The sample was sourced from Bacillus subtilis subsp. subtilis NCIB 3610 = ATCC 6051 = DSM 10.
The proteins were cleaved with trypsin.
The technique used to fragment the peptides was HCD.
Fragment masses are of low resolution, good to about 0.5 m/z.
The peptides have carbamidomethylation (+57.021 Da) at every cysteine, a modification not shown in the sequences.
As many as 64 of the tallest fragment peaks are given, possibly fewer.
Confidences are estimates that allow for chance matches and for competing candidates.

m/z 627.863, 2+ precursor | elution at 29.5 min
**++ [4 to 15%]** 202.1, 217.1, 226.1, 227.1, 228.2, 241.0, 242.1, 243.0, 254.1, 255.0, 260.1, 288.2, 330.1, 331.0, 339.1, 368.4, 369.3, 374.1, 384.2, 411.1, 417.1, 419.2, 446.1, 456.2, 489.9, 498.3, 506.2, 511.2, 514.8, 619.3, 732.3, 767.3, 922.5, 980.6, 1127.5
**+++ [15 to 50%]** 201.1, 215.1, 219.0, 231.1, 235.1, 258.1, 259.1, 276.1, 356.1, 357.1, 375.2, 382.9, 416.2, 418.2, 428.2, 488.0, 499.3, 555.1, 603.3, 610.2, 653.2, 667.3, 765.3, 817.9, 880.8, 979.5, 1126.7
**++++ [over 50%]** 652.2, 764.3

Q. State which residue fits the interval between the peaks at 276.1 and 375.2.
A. The spacing comes out at 99.1. That corresponds to valine (V), residue mass 99.1.

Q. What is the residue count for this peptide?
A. Its length is 11 residues.

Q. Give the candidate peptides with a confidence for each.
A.
- KFVIDPHGTLK (99%)

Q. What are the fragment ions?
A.
m/z 652.2: y6
m/z 357.1: b3-H2O
m/z 653.2: y6 iso1
m/z 375.2: b3
m/z 979.5: y9
m/z 603.3: b5
m/z 418.2: y4
m/z 259.1: b2-NH3
m/z 258.1: b2-H2O
m/z 1126.7: y10
m/z 276.1: b2
m/z 384.2: y7 2+
m/z 767.3: y7
m/z 242.1: y2-H2O
m/z 980.6: y9 iso1
m/z 1127.5: y10 iso1